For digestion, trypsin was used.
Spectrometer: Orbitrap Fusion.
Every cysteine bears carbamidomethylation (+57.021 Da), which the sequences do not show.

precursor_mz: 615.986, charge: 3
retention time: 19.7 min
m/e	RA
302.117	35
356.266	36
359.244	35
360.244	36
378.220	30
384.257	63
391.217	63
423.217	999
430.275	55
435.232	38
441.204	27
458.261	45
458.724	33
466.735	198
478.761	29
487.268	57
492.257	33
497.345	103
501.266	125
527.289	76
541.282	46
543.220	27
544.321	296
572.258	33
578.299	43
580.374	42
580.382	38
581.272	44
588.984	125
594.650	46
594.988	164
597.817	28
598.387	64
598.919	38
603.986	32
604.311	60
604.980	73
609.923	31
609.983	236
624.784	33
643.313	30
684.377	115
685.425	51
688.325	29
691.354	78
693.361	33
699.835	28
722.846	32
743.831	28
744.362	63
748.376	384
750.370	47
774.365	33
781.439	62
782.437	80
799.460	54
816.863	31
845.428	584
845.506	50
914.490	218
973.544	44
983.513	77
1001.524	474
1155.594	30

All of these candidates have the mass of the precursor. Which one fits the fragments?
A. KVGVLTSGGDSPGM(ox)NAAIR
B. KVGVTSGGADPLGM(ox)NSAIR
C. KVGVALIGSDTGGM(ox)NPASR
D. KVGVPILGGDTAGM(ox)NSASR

Select A (KVGVLTSGGDSPGM(ox)NAAIR).

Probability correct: 0.99
Identified fragments:
- int. PGM(ox), 302.117
- a4, 356.266
- y3, 359.244
- b4, 384.257
- y8-CH4SO++, 391.217
- y8++, 423.217
- y4, 430.275
- y9++, 466.735
- b11-H2O++, 492.257
- b5, 497.345
- b11++, 501.266
- y5-NH3, 527.289
- b12-NH3++, 541.282
- y5, 544.321
- y12-H2O++, 572.258
- b13++, 578.299
- b6-H2O, 580.382
- y12++, 581.272
- prec-CH4SO+++, 594.650
- b6, 598.387
- prec-H2O+++, 609.983
- y13++, 624.784
- b14-NH3++, 643.313
- y7-CH4SO, 684.377
- b7, 685.425
- y6, 691.354
- b15-H2O++, 699.835
- y15-H2O++, 722.846
- b16++, 744.362
- y7, 748.376
- b9-NH3, 782.437
- b9, 799.460
- y8, 845.428
- b10, 914.490
- b11-H2O, 983.513
- b11, 1001.524
- b13, 1155.594